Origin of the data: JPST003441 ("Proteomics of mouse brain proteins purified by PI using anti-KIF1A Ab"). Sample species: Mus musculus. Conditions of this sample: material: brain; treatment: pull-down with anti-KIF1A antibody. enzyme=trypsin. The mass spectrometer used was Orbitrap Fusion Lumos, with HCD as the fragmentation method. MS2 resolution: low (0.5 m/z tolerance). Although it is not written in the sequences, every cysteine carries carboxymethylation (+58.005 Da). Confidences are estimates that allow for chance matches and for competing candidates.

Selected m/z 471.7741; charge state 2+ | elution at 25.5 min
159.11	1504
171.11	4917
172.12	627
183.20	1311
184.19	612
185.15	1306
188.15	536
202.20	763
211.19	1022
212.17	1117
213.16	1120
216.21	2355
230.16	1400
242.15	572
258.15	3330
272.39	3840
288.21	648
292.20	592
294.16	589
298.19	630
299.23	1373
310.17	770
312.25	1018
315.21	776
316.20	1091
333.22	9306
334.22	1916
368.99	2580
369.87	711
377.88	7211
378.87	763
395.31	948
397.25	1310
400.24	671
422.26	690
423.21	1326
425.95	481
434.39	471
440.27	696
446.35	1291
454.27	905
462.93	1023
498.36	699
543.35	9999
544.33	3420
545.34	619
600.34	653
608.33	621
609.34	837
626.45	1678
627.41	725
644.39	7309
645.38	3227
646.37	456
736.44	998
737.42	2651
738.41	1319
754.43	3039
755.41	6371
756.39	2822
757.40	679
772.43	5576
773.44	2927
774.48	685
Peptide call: GLQTPIWK (confidence 99%)
Theoretical neutral mass: 941.5335 Da; Error: +0.2 ppm; Share of listed intensity explained: 47%; Bonds covered: 5 of 7; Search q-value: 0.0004; Source protein: Fucose mutarotase (Fuom, Q8R2K1); Species: Mus musculus; Observed mass: 941.534 Da; Stretches of unproven order: G1-L2, W7-K8
Marked peaks: 159.11 = imm(W), 171.11 = b2, 272.39 = y4++, 299.23 = b3, 315.21 = y2-H2O, 316.20 = y2-NH3, 333.22 = y2, 400.24 = b4, 446.35 = y3, 462.93 = parent-H2O++, 543.35 = y4, 544.33 = y4 iso1, 644.39 = y5, 645.38 = y5 iso1, 772.43 = y6, 773.44 = y6 iso1